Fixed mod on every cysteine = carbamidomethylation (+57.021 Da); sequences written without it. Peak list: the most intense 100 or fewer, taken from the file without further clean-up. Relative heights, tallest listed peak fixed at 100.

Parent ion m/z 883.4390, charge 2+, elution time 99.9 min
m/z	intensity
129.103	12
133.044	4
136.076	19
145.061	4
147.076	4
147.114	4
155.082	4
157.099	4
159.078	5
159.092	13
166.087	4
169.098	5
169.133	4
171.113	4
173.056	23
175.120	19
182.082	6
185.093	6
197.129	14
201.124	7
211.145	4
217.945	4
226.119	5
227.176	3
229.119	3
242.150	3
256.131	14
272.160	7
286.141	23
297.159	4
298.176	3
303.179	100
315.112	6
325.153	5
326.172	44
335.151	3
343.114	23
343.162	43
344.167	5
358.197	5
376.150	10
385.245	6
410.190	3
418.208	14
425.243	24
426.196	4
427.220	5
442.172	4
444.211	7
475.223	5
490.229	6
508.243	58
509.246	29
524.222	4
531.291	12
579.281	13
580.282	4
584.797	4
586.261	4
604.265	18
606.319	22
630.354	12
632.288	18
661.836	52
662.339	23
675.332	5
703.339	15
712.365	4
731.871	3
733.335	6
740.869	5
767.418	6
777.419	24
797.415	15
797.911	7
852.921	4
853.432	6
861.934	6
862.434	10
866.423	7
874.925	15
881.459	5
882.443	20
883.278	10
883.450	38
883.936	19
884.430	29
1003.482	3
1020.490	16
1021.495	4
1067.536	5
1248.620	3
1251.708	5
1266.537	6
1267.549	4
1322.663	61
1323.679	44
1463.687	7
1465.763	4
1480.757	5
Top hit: [Carbamyl]-ELGTPGTWNHVIDQR (85%)
Modified residues: carbamylation on the N-terminus; Calculated monoisotopic mass: 1764.8543 Da; Error: +5.2 ppm; Intensity explained: 43%; Bonds covered: 13 of 14; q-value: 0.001; Protein: Aspartate aminotransferase (NEMVEDRAFT_v1g246662, A7SPW2); Location: 342-356; Order not shown by the fragments: P5-G6
Fragment assignments: 145.061 is a1 | 155.082 is PG internal | 159.078 is GT internal | 159.092 is immonium W | 171.113 is LG internal | 173.056 is b1 | 175.120 is y1 | 201.124 is ID-CO internal | 229.119 is ID internal | 256.131 is GTP internal | 272.160 is LGT internal | 286.141 is b2 | 303.179 is y2 | 325.153 is b3-H2O | 343.162 is b3 | 344.167 is b3 M+1 | 418.208 is y3 | 426.196 is b4-H2O | 444.211 is b4 | 531.291 is y4 | 584.797 is y9 2+ | 630.354 is y5 | 661.836 is y11 2+ | 662.339 is y11 2+ M+1 | 712.365 is y12 2+ | 731.871 is y13-H2O 2+ | 740.869 is y13 2+ | 767.418 is y6 | 797.415 is y14 2+ | 797.911 is y14 2+ M+1 | 874.925 is parent-NH3 2+ | 881.459 is y7 | 1067.536 is y8 | 1322.663 is y11 | 1463.687 is b13 | 1480.757 is y13

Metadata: Derived from Nematostella vectensis. Experimental condition: material: whole polyps (3 females pooled); strain: North Carolina population; treatment: control (20 °C, normal conditions). Protease for the digest: trypsin. Fragment spectra were generated by HCD and measured on Q Exactive.